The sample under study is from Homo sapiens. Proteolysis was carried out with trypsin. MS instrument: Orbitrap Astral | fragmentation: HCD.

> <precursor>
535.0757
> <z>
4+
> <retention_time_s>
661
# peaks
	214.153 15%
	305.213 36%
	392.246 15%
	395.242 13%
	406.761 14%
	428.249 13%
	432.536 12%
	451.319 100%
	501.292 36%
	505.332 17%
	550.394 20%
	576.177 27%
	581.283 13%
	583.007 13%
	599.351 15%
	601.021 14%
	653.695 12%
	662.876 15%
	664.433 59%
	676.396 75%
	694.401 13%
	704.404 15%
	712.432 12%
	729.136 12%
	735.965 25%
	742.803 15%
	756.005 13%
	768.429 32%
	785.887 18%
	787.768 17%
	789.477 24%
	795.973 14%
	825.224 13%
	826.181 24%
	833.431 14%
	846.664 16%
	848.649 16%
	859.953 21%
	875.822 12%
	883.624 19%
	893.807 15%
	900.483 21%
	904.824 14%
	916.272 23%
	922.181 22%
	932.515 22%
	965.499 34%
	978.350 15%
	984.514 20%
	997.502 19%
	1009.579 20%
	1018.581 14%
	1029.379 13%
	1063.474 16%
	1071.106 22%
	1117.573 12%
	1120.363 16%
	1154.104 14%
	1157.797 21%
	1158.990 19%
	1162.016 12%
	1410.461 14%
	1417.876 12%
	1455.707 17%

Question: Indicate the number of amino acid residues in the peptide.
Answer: Length: 14 residues.

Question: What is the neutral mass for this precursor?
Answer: In daltons, 2136.274, from (m/z − 1.00728) × 4.

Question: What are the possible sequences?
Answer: [+304.2071]-SIGNLTQLQTLNVK[+304.2071]
Conf.: 0.99
Could also be: none

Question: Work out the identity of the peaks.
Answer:
| m/z | ion |
|---|---|
| 451.32 | y1 |
| 676.40 | b4 |
| 664.43 | y3 |
| 305.21 | intact tag |
| 789.48 | b5 |
| 550.39 | y2 |
| 505.33 | b2 |
| 392.25 | b1 |
| 1018.58 | b7 |
| 428.25 | internal-TLNV |

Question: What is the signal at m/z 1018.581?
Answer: The peak at m/z 1018.581 belongs to b7, i.e. the first 7 residues (SIGNLTQ), charge 1+.

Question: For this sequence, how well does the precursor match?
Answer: Calculated m/z 535.0764 implies an error of -1.2 ppm.

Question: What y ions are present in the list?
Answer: y1, y2 and y3.